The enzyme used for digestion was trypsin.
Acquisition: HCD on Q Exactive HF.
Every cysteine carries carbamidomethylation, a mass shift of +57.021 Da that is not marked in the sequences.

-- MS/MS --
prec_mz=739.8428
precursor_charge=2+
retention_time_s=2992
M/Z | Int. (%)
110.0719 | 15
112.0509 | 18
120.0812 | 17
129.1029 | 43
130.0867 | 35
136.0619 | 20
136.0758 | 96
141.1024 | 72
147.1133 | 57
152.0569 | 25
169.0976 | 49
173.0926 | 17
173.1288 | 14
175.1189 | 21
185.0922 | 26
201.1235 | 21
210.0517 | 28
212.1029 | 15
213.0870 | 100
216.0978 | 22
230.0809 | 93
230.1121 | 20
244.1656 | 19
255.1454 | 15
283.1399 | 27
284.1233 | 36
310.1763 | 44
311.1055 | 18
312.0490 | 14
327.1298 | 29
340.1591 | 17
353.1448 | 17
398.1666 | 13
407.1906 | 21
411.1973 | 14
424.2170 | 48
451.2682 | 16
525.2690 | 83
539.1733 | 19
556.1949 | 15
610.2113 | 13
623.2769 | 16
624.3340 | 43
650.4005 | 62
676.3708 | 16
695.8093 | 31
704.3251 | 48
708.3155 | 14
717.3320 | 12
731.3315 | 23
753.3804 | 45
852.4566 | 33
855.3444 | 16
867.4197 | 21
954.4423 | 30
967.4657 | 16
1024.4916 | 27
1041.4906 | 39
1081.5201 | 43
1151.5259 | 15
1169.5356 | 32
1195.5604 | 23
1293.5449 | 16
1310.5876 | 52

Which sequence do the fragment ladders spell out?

The precursor ion at m/z 739.8428 carries charge 2+, so its neutral mass is 1477.671 Da.

Reading the y ions from the C-terminus, with water plus a proton (19.018) as the start:
y1 147.1133: +128.0955 = K
y2 310.1763: +163.0630 = Y
y3 424.2170: +114.0407 = N
y4 525.2690: +101.0520 = T
y5 624.3340: +99.0650 = V
y6 753.3804: +129.0464 = E
y7 852.4566: +99.0762 = V
y8 967.4657: +115.0091 = D
y9 1024.4916: +57.0259 = G
y10 1081.5201: +57.0285 = G
y11 1195.5604: +114.0403 = N
y12 1310.5876: +115.0272 = D
MH+ exceeds the last y ion by 168.09, corresponding to possibly A + P

b series, read from the N-terminus, beginning at a proton (1.007):
b2 169.0976: +168.0903 = possibly A + P
b3 284.1233: +115.0257 = D
b4 398.1666: +114.0433 = N
b? 855.3444: +457.1778 = an unread stretch

Sequence with mass gaps: [168.0903 Da]DNGGDVEVTNYK.

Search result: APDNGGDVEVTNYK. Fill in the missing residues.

168.0903: AP, 168.090 by calculation
The peptide's calculated mass is 1477.669 Da.

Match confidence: secure, 99%
Ions assigned: y1 at 147.1133 | y2 at 310.1763 | y3 at 424.2170 | y4 at 525.2690 | y5 at 624.3340 | y6 at 753.3804 | y7 at 852.4566 | y8 at 967.4657 | y9 at 1024.4916 | y10 at 1081.5201 | y11 at 1195.5604 | y12 at 1310.5876 | y13++ at 704.3251 | b2 at 169.0976 | b3 at 284.1233 | b4 at 398.1666 | b9 at 855.3444 | y1-H2O at 129.1029 | y1-NH3 at 130.0867 | y3-NH3 at 407.1906 | y12-NH3 at 1293.5449 | y13-NH3++ at 695.8093 | b7-NH3 at 610.2113 | a2 at 141.1024 | p-NH3++ at 731.3315 | int(VT-CO) at 173.1288 | int(PD-CO) at 185.0922 | int(VT) at 201.1235 | int(PD) at 213.0870 | int(TN) at 216.0978 | int(PDN) at 327.1298 | imm. Y at 136.0758